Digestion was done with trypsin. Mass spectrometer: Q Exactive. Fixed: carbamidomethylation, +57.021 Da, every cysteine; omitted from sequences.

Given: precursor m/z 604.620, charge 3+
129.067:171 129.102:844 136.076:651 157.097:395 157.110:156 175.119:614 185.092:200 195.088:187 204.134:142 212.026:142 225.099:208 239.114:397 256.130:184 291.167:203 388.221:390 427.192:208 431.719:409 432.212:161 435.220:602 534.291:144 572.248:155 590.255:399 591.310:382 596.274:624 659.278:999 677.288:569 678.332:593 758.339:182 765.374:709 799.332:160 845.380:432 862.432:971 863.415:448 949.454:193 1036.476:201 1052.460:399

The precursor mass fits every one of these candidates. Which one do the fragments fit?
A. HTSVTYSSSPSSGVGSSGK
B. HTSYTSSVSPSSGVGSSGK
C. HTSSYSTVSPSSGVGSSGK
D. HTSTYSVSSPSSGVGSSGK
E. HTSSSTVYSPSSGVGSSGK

The answer is HTSTYSVSSPSSGVGSSGK, option D. Matching b and y ions: 12 for A, 13 for B, 11 for C, 15 for D and 11 for E.

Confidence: secure
Peak labels:
m/z 204.134: y2
m/z 291.167: y3
m/z 435.220: y5
m/z 534.291: y6
m/z 591.310: y7
m/z 678.332: y8
m/z 765.374: y9
m/z 862.432: y10
m/z 431.719: y10^2
m/z 949.454: y11
m/z 1036.476: y12
m/z 239.114: b2
m/z 427.192: b4
m/z 590.255: b5
m/z 677.288: b6
m/z 129.102: y1-18
m/z 572.248: b5-18
m/z 659.278: b6-18
m/z 758.339: b7-18
m/z 845.380: b8-18
m/z 157.097: internal GV
m/z 185.092: internal SP
m/z 136.076: imm Y